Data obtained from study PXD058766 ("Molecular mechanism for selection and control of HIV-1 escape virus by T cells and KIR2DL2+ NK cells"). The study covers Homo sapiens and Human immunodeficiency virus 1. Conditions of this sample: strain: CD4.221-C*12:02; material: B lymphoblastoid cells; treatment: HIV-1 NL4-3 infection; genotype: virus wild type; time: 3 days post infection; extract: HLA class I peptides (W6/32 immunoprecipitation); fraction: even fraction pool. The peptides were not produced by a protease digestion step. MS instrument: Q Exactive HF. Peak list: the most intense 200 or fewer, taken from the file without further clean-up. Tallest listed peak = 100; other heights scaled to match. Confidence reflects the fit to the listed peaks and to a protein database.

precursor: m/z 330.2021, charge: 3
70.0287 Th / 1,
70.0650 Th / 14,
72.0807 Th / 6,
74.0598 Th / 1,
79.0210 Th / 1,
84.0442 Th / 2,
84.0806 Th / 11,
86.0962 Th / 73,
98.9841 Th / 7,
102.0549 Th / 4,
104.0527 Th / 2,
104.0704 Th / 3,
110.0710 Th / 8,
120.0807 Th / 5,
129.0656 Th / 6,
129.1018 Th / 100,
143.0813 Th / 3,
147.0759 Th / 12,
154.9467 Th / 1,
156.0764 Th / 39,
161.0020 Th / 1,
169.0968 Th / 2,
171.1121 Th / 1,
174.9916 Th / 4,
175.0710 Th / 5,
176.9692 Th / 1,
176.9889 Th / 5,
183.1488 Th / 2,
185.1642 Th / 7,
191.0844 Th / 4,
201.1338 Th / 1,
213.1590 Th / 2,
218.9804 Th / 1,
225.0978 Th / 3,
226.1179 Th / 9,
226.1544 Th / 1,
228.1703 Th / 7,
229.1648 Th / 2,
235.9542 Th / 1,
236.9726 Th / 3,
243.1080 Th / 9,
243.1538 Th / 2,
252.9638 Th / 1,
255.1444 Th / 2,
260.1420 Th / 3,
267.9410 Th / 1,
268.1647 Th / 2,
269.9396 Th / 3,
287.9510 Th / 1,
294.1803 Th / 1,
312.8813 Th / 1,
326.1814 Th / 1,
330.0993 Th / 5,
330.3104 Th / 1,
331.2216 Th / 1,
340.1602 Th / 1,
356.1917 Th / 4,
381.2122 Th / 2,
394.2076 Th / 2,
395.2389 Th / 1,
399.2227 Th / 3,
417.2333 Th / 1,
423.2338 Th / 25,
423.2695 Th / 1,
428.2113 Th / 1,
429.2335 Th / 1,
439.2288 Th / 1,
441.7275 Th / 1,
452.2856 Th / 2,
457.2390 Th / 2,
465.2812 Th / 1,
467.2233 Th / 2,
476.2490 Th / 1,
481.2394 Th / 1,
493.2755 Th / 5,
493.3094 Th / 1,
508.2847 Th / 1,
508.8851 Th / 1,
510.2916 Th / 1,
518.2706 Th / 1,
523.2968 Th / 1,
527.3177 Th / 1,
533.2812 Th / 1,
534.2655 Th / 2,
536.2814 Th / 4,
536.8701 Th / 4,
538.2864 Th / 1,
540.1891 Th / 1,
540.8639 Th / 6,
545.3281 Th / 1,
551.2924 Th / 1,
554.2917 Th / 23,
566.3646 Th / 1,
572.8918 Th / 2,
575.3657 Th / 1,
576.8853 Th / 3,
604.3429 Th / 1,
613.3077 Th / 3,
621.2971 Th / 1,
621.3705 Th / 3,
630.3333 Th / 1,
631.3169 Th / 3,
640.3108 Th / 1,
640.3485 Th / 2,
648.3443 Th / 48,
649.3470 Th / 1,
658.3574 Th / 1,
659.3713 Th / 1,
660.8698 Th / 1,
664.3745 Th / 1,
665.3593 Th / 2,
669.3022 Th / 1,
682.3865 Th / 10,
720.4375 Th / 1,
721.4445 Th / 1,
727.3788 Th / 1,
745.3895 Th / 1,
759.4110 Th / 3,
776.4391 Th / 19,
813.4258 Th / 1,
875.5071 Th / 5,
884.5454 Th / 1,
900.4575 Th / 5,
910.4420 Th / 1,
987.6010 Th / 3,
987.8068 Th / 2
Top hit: IVKPQPAVH (secure, 99%)
Molecular formula: C46H77N13O11
Calculated mass: 987.5866 Da
Error: -2.1 ppm
Bonds covered: 8 of 8
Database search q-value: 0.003
Source protein: 5'-3' exoribonuclease 1 (XRN1, Q8IZH2)
Residues: 1188-1196
Ions assigned:
L/I immonium	86.10
y6	648.34
y1	156.08
y4	423.23
y7	776.44
P immonium	70.07
K-NH3 immonium	84.08
PQ internal	226.12
H immonium	110.07
a2	185.16
VK internal	228.17
V immonium	72.08
y8	875.51
PQPAV internal	493.28
y6-NH3	631.32
y7-NH3	759.41
Q-NH3 immonium	84.04
y2	255.14
PAV internal	268.16
PQPA internal	394.21
b2	213.16
PA internal	169.10
y5-NH3	534.27
KP internal	226.15
AV internal	171.11
y3	326.18
y6+i	649.35
y5	551.29
b5	566.36